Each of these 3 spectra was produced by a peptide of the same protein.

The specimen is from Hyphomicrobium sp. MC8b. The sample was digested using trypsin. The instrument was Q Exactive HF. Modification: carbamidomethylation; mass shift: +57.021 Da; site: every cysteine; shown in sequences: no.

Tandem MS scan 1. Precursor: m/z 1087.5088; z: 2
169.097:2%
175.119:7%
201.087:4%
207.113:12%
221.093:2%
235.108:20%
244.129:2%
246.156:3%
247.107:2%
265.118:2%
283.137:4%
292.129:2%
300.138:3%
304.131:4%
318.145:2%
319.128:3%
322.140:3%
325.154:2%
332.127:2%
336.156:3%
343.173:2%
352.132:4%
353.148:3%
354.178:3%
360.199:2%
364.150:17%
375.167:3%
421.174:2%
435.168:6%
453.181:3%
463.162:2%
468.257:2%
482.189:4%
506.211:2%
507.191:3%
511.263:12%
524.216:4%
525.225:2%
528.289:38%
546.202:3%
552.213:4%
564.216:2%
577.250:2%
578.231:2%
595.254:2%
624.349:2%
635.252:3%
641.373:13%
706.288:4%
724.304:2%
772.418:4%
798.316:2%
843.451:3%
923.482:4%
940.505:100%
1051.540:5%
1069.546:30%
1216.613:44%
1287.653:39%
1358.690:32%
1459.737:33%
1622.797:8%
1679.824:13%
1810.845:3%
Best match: YAEMGYTAAFEPAMLPANAR, probability 99%
Peak annotations:
internal PA 169.10
y(1) 175.12
internal AE 201.09
a(2) 207.11
internal GY 221.09
b(2) 235.11
internal TAA 244.13
y(2) 246.16
internal YT-H2O 247.11
internal YT 265.12
internal PAM 300.14
internal GYT-H2O 304.13
internal GYT 322.14
internal AEM 332.13
a(3) 336.16
y(3)-NH3 343.17
internal MGY 352.13
internal PANA 354.18
y(3) 360.20
b(3) 364.15
internal MGYT 453.18
y(5)-NH3 511.26
a(5) 524.22
y(5) 528.29
b(5) 552.21
y(6)-NH3 624.35
y(6) 641.37
y(7) 772.42
b(7)-H2O 798.32
y(8) 843.45
y(9)-NH3 923.48
y(9) 940.51
y(10)-H2O 1051.54
y(10) 1069.55
y(11) 1216.61
y(12) 1287.65
y(13) 1358.69
y(14) 1459.74
y(15) 1622.80
y(16) 1679.82

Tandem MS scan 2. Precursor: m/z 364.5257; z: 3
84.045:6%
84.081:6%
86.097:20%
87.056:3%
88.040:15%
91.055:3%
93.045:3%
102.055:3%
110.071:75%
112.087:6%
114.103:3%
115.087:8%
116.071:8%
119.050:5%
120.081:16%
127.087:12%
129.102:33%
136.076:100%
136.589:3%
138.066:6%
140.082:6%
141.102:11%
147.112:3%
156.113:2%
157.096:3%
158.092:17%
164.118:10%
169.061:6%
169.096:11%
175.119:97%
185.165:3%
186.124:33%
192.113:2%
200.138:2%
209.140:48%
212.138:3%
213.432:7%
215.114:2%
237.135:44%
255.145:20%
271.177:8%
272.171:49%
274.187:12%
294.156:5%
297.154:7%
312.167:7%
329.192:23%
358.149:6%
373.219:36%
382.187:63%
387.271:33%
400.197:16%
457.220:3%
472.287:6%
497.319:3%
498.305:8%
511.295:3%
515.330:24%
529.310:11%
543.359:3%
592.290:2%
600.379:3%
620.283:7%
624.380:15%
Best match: HVYYGVTPR, probability 99%
Peak annotations:
Imm-H 110.07
Imm-R-NH3 112.09
internal GV-CO 129.10
Imm-Y 136.08
y(2)++ 136.59
internal GV 157.10
y(1)-NH3 158.09
y(1) 175.12
a(2) 209.14
b(2) 237.14
y(2)-NH3 255.15
y(2) 272.17
y(3) 373.22
b(3)-H2O 382.19
b(3) 400.20
y(4) 472.29
y(5)-H2O 511.30
y(5) 529.31
a(5) 592.29
b(5) 620.28

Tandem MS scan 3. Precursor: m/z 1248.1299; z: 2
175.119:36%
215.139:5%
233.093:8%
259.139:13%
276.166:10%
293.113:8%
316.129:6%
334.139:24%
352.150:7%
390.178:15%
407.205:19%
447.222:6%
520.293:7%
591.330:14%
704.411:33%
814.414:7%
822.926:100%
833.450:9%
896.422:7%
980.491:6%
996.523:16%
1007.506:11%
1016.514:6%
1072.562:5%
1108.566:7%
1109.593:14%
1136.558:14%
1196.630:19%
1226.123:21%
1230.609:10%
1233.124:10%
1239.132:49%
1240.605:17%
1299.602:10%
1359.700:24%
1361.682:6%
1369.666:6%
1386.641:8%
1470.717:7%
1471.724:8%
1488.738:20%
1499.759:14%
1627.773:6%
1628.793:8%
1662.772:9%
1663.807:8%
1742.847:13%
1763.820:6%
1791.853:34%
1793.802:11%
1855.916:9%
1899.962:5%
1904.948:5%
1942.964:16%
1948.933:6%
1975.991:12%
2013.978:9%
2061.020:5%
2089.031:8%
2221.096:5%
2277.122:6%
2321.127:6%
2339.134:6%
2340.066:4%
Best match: YSTLASLDREYSLYEIAIMTR, probability 99%
Peak annotations:
y(1) 175.12
internal TL 215.14
b(2)-H2O 233.09
y(2)-NH3 259.14
y(2) 276.17
internal EY 293.11
b(3)-H2O 334.14
b(3) 352.15
y(3)-NH3 390.18
y(3) 407.21
b(4)-H2O 447.22
y(4) 520.29
y(5) 591.33
y(6) 704.41
y(13)-NH3++ 814.41
y(13)++ 822.93
y(7) 833.45
b(15)++ 896.42
y(16)++ 980.49
y(8) 996.52
b(9) 1007.51
y(18)++ 1072.56
a(10) 1108.57
y(9) 1109.59
b(10) 1136.56
y(10) 1196.63
precursor-H2O++ 1239.13
b(11) 1299.60
y(11) 1359.70
b(12) 1386.64
y(12)-H2O 1470.72
y(12)-NH3 1471.72
y(12) 1488.74
b(13) 1499.76
b(14) 1662.77
y(14)-NH3 1742.85
b(15) 1791.85
y(15)-NH3 1855.92
b(16) 1904.95
y(16)-NH3 1942.96
b(17) 1975.99
y(17)-NH3 2013.98
b(18) 2089.03
b(20) 2321.13

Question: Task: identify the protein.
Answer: Formylmethanofuran dehydrogenase, subunit A (SAMN04488557_3754, A0A1I7NVB7, Hyphomicrobium facile).

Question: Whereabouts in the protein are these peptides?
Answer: YAEMGYTAAFEPAMLPANAR (107-126), HVYYGVTPR (205-213), YSTLASLDREYSLYEIAIMTR (416-436).

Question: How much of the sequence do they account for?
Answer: 50 of its 554 residues (9%).